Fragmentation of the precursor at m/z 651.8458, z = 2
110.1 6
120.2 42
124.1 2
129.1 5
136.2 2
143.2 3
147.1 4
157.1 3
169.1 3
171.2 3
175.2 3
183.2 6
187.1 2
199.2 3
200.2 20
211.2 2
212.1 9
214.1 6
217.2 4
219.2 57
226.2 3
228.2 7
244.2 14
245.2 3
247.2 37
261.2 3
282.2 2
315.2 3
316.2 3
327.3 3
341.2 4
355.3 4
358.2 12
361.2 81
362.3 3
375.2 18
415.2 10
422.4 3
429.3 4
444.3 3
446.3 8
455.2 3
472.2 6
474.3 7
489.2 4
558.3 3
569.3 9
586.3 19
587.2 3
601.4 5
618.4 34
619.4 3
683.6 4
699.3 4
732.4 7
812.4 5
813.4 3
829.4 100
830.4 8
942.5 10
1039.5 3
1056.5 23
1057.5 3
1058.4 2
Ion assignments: 147.1: y1, 244.2: y2, 358.2: y3, 618.4: y5, 732.4: y6, 829.4: y7, 415.2: y7^2, 942.5: y8, 1056.5: y9, 247.2: b2, 361.2: b3, 474.3: b4, 129.1: y1-H2O, 226.2: y2-H2O, 341.2: y3-NH3, 601.4: y5-NH3, 812.4: y7-NH3, 1039.5: y9-NH3, 219.2: a2, 446.3: a4, 136.2: imm(Y), 362.3: b3 iso1, 619.4: y5 iso1, 813.4: y7-NH3 iso1, 830.4: y7 iso1, 1057.5: y9 iso1
Assignment: FVNLPNPYNPK
Probability correct: 99%
PTMs: none; Chemical formula: C62H91N15O16; Matched intensity: 66%; Cleavages seen: 8 of 10; Protein: Putative DNA-directed RNA polymerase beta subunit 5 (SPN3US_0241, G5DEY4); Residues: 402-412; Measured neutral mass: 1301.677 Da; Order taken from the database: F1-V2, P7-Y8

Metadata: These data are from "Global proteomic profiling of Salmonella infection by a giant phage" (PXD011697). The sample was taken from Salmonella phage SPN3US. Sample conditions: material: cells; medium: M9CA medium with glucose. Protein cleavage by trypsin. The mass spectrometer was Orbitrap Fusion Lumos. Expect fragment mass errors of up to 0.5 m/z.